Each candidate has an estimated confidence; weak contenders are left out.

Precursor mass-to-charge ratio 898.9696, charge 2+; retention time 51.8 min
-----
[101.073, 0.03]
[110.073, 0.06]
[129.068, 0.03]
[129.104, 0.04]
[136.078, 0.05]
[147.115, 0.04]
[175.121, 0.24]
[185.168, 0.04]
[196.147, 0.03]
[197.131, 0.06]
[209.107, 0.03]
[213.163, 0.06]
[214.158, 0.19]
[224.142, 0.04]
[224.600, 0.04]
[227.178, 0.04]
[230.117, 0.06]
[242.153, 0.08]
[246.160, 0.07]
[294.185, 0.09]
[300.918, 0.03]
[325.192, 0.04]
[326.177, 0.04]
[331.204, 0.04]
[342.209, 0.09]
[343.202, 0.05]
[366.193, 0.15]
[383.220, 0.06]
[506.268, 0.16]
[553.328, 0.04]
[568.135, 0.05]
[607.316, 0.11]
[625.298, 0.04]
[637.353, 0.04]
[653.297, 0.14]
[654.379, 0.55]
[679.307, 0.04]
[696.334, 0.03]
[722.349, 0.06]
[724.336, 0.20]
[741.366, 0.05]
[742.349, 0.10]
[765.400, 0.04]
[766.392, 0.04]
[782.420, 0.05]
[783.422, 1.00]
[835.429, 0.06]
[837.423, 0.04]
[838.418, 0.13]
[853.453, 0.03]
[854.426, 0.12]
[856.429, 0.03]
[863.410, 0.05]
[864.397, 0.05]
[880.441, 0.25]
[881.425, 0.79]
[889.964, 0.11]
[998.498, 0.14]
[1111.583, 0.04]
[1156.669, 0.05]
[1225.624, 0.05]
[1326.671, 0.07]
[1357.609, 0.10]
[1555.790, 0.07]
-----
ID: QITQTNIYLDTPDFK
Confidence: 99%
Calculated monoisotopic mass: 1795.8992 Da | Precursor mass error: +14.1 ppm | Matched intensity: 23% | Precursor neutral mass: 1795.925 Da | Residues the ladder does not order: Q1-I2, P12-D13
Annotation:
| m/z | ion |
|---|---|
| 147.115 | y1 |
| 294.185 | y2 |
| 506.268 | y4 |
| 607.316 | y5 |
| 722.349 | y6 |
| 835.429 | y7 |
| 998.498 | y8 |
| 1111.583 | y9 |
| 1225.624 | y10 |
| 1326.671 | y11 |
| 1555.790 | y13 |
| 242.153 | b2 |
| 343.202 | b3 |
| 129.104 | y1-H2O |
| 224.142 | b2-H2O |
| 325.192 | b3-H2O |
| 326.177 | b3-NH3 |
| 782.420 | b7-NH3 |
| 101.073 | a1 |
| 214.158 | a2 |
| 889.964 | parent-H2O^2+ |
| 136.078 | imm. Y |

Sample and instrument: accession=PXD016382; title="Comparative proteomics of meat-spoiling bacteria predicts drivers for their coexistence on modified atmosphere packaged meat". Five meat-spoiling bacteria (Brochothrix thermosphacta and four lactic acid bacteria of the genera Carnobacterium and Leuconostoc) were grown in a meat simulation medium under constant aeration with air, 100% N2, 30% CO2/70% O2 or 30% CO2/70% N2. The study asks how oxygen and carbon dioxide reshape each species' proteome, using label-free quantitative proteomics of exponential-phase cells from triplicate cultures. Cleaved with trypsin. Mass spectrometer Q Exactive HF-X, fragmentation HCD.